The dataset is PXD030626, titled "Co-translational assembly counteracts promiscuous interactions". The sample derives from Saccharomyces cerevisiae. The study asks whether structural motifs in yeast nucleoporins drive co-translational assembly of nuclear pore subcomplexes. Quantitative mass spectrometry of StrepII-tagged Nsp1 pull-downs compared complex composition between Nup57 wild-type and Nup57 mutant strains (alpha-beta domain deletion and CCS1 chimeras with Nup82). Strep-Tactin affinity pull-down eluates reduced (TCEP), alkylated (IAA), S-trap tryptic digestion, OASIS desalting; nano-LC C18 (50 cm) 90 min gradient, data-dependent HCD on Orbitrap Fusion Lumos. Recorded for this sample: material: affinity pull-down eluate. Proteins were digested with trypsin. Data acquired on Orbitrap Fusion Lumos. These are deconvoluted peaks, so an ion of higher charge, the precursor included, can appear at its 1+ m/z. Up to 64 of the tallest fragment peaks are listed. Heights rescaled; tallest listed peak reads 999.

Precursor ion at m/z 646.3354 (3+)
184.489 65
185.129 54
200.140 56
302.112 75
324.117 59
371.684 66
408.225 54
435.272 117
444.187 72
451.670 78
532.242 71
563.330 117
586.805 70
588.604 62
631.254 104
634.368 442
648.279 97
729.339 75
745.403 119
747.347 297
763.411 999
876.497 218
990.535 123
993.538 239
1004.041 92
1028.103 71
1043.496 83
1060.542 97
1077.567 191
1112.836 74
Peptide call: QAFDWVLSNIEAQFLR, 99%
Modified residues: none
Chemical formula: C90H133N23O25
Mass error: +0.0 ppm
Intensity explained: 74%
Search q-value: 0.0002
Source protein: DNA-directed RNA polymerase II subunit RPB1 (RPO21, P04050)
Organism: Saccharomyces cerevisiae
Ions assigned: internal-DW at 302.112; y3 at 435.272; b4-H2O at 444.187; y4 at 563.330; b5-NH3 at 631.254; y5 at 634.368; b5 at 648.279; b6-H2O at 729.339; y6-H2O at 745.403; b6 at 747.347; y6 at 763.411; y7 at 876.497; y8 at 990.535; b9-H2O at 1043.496; y9-NH3 at 1060.542; y9 at 1077.567